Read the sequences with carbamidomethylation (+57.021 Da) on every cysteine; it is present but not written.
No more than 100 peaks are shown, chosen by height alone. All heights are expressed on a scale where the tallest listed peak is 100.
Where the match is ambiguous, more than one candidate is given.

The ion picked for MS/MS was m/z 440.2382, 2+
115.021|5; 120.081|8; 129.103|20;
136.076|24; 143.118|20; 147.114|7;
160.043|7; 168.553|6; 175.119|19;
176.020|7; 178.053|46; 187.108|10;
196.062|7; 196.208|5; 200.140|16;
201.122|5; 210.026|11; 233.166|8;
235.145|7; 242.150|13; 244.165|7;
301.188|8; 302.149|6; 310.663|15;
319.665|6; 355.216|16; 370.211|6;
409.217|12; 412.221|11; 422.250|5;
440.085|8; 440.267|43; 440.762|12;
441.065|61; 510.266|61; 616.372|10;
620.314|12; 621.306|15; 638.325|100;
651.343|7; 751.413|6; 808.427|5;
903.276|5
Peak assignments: y5 (638.325), y4 (510.266), y1 (175.119), y5-NH3 (621.306), y5-H2O(2+) (310.663), b3 (242.150), y5-H2O (620.314), y3 (409.217), immonium F (120.081), y6 (751.413), y5(2+) (319.665), b4 (370.211), y7 (808.427)
Match: AGIQTSFR, 99%
Theoretical neutral mass: 878.4610 Da
Mass error: +0.9 ppm
Share of listed intensity explained: 41%
Taxon: Homo sapiens
Neutral mass: 878.462 Da
Specificity: one end was not made by the enzyme
Residues the ladder does not order: S6-F7

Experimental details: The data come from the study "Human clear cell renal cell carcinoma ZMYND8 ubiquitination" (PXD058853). The origin of the sample is Homo sapiens. Sample conditions: strain: HEK293T; material: cell lysate immunoprecipitate; genotype: overexpression of tagged ZMYND8, ubiquitin and SPOP. The protease here was trypsin. What were the spectra measured on? LTQ Orbitrap Elite. The software merged each recognised isotope cluster into one peak at charge 1.